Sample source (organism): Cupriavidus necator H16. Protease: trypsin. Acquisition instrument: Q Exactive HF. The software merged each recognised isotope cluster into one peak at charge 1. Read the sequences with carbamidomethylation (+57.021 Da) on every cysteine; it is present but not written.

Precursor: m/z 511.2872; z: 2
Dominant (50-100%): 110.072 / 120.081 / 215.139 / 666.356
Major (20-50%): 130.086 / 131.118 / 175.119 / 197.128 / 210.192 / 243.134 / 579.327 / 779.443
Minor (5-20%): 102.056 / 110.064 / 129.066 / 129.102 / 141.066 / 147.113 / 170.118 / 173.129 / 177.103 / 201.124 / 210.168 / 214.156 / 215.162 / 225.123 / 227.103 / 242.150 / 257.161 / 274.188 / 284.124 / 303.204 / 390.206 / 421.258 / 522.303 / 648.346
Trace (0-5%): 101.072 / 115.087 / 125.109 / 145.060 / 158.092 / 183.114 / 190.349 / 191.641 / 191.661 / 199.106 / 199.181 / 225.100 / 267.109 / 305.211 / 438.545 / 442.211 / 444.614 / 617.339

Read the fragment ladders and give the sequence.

Taking the precursor at m/z 511.2872 with its charge of 2+, we get a neutral mass of 1020.560 Da.

y series, reading in from the C-terminus, initial value water plus a proton (19.018):
y1 175.119: +156.101 = R
y2 274.188: +99.069 = V
y3 421.258: +147.070 = F
y4 522.303: +101.045 = T
y5 579.327: +57.024 = G
y6 666.356: +87.029 = S
y7 779.443: +113.087 = L/I
End of the y ladder to MH+: 242.12 = a mass that would fit E + L/I, or K + N

That gives <242.12>LSGTFVR; these steps do not settle the rest. L = Leu or Ile.

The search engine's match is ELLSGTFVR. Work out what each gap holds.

242.12 = EL (calculated 242.127)
Calculated mass 1020.560 Da; observed 1020.560 Da.

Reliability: almost certain
Identified fragments:
- 175.119: y1 +R
- 274.188: y2 +V
- 421.258: y3 +F
- 522.303: y4 +T
- 579.327: y5 +G
- 666.356: y6 +S
- 779.443: y7 +L
- 243.134: b2 +EL
- 158.092: y1-NH3
- 257.161: y2-NH3
- 648.346: y6-H2O
- 225.123: b2-H2O
- 102.056: a1
- 215.139: a2
- 145.060: internal-SG
- 173.129: internal-LS-CO
- 183.114: internal-LS-H2O
- 201.124: internal-LS
- 120.081: imm F